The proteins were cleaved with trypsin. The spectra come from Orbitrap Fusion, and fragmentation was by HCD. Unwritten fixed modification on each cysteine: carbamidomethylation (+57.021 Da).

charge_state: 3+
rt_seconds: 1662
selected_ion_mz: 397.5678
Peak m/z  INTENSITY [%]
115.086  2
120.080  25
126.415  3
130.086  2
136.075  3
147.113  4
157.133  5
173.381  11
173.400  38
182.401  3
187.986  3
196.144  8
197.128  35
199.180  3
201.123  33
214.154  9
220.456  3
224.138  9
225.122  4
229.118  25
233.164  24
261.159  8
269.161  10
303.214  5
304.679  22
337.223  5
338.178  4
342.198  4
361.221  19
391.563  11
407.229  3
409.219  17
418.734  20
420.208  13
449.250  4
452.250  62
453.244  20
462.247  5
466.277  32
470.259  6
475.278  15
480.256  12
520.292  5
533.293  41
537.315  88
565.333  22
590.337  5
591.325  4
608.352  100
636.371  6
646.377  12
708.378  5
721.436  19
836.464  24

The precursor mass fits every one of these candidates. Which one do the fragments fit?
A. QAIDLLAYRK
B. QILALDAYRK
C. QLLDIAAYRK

C, sequence QLLDIAAYRK. Matching the b and y ions to the spectrum gives 5 for A, 8 for B and 13 for C.

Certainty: 99%
Ions assigned: {"147.113": "y1 +K", "303.214": "y2 +R", "466.277": "y3 +Y", "537.315": "y4 +A", "269.161": "y4++", "608.352": "y5 +A", "304.679": "y5++", "721.436": "y6 +I", "361.221": "y6++", "836.464": "y7 +D", "418.734": "y7++", "475.278": "y8++ +L", "470.259": "b4", "130.086": "y1-NH3", "449.250": "y3-NH3", "520.292": "y4-NH3", "591.325": "y5-NH3", "224.138": "b2-H2O", "225.122": "b2-NH3", "337.223": "b3-H2O", "452.250": "b4-H2O", "565.333": "b5-H2O", "636.371": "b6-H2O", "214.154": "a2", "391.563": "precursor-H2O+++", "201.123": "internal LD-CO", "229.118": "internal LD", "462.247": "internal AAYR", "136.075": "Imm-Y"}